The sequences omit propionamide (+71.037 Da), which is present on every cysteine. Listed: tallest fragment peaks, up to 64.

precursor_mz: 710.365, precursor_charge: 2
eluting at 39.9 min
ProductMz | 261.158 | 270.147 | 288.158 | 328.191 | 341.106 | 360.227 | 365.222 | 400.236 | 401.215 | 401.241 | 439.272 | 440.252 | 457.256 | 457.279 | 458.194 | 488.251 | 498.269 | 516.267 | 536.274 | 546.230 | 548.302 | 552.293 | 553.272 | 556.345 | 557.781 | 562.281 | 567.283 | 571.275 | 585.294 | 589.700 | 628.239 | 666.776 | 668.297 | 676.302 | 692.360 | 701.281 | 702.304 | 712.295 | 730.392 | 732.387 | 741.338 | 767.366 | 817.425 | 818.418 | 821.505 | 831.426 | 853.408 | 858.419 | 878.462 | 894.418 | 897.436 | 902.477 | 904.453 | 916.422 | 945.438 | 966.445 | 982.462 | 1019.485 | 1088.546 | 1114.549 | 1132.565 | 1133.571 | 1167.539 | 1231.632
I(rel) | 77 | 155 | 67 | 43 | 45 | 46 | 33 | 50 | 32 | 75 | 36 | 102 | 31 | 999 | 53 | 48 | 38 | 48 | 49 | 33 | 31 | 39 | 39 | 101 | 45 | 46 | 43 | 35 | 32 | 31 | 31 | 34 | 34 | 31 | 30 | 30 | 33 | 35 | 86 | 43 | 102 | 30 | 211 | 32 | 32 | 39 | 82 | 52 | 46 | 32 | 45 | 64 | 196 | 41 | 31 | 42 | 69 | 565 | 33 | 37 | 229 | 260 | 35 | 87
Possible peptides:
1. STVIDSSCVPVNK [very strong]
Mods: only the fixed ones
Chemical formula: C59H102N16O22S
Calculated monoisotopic mass: 1418.7075 Da
Cleavages seen: 10 of 12
Protein match: Proton myo-inositol cotransporter (SLC2A13, Q96QE2)
Location: 460-472
Taxon: Homo sapiens
Precursor neutral mass: 1418.715 Da
Residues the ladder does not order: S1-T2, N12-K13
Fragment assignments: 261.16 -> y2; 360.23 -> y3; 457.28 -> y4; 556.35 -> y5; 730.39 -> y6; 817.43 -> y7; 904.45 -> y8; 1019.49 -> y9; 1132.57 -> y10; 1231.63 -> y11; 288.16 -> b3; 401.24 -> b4; 516.27 -> b5; 440.25 -> y4-NH3; 1114.55 -> y10-H2O; 557.78 -> y10-H2O^2+; 270.15 -> b3-H2O; 585.29 -> b6-H2O; 945.44 -> b9-H2O; 1133.57 -> y10 iso1

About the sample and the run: Organism(s): Homo sapiens. Sample details: material: cerebral cortex; clinical group: Alzheimer disease; extract: sarkosyl-insoluble fraction. Peptides were produced with trypsin as the protease. Tandem mass spectra were obtained on timsTOF Pro.